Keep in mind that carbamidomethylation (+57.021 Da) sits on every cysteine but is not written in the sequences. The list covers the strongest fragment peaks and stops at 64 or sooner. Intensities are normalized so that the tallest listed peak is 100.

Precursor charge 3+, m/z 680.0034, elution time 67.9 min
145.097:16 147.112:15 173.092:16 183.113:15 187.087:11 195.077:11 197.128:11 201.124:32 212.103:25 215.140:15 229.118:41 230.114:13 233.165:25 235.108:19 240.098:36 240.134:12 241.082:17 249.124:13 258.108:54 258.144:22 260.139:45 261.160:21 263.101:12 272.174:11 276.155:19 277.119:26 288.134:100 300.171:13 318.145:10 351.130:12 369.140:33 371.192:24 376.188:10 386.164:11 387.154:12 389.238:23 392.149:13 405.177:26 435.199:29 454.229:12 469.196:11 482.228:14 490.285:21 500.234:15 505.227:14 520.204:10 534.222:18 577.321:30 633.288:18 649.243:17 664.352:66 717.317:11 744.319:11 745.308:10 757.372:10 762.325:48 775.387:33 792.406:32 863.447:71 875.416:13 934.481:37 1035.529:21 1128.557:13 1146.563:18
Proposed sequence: LDFEQEIQTAAQSSTLEK (0.99)
Modifications: none
Calculated mass: 2036.9902 Da
Mass error: -0.9 ppm
Explained intensity: 66%
Organism: Madurella mycetomatis
Cleavage: one end was not made by the enzyme
Labelled peaks: 145.097 = int TA-CO, 147.112 = y1, 173.092 = int TA, 197.128 = int TL-H2O, 201.124 = a2, 212.103 = int QT-H2O, 215.140 = int TL, 229.118 = b2, 230.114 = int QT, 235.108 = int DF-CO, 240.098 = int EQ-H2O, 249.124 = int FE-CO, 258.108 = int EQ, 258.144 = y2-H2O, 263.101 = int DF, 276.155 = y2, 277.119 = int FE, 371.192 = int QEI, 376.188 = b3, 389.238 = y3, 405.177 = int FEQ, 490.285 = y4, 500.234 = int EQEI, 505.227 = b4, 520.204 = int DFEQ, 534.222 = int FEQE, 577.321 = y5, 633.288 = b5, 664.352 = y6, 744.319 = b6-H2O, 745.308 = b6-NH3, 762.325 = b6, 775.387 = y7-NH3, 792.406 = y7, 863.447 = y8, 875.416 = b7, 934.481 = y9, 1035.529 = y10, 1146.563 = y11-NH3

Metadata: Organism of origin: Madurella mycetomatis. Madurella mycetomatis grain formation was studied in a Galleria mellonella larval infection model by transcriptomics. Experimental condition: strain: MM55; material: mycelia; treatment: iron limitation; time: 7 days; medium: iron-deplete yeast nitrogen base with glucose and glutamine, pH 6.5; extract: SDS lysate, FASP tryptic digest. The digesting enzyme was trypsin. Instrument: Q Exactive; fragmentation: HCD.